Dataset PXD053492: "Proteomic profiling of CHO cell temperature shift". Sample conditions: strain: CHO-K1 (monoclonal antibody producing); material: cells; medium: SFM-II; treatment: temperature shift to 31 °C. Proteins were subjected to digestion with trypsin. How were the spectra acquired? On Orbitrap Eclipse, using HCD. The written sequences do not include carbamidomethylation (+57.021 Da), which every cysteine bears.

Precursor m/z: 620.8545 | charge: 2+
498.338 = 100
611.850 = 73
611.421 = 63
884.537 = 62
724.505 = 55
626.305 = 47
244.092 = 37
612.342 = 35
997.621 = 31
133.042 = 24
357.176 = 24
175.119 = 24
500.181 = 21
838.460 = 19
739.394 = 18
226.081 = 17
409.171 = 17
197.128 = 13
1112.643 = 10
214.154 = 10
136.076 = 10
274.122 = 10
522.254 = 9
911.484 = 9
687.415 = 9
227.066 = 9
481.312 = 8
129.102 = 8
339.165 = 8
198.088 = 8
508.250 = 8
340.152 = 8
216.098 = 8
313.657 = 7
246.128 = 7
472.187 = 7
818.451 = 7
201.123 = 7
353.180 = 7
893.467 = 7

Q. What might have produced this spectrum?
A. QDLCLLPLIR 0.99

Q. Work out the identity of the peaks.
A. y4 498.338, precursor-H2O^2+ 611.850, y5 611.421, y7 884.537, y6 724.505, b2 244.092, precursor-NH3^2+ 612.342, y8 997.621, C(cam) immonium 133.042, b3 357.176, y1 175.119, b4-NH3 500.181, b2-H2O 226.081, y9 1112.643, internal LC 274.122, b2-NH3 227.066, y4-NH3 481.312, b3-H2O 339.165, b3-NH3 340.152, a2 216.098, internal LC-CO 246.128
Apparently also in the isolation window: QIQELVEAIVLPMNHK [z=3] - y5 626.305, y6 739.394, y7 838.460, b8 911.484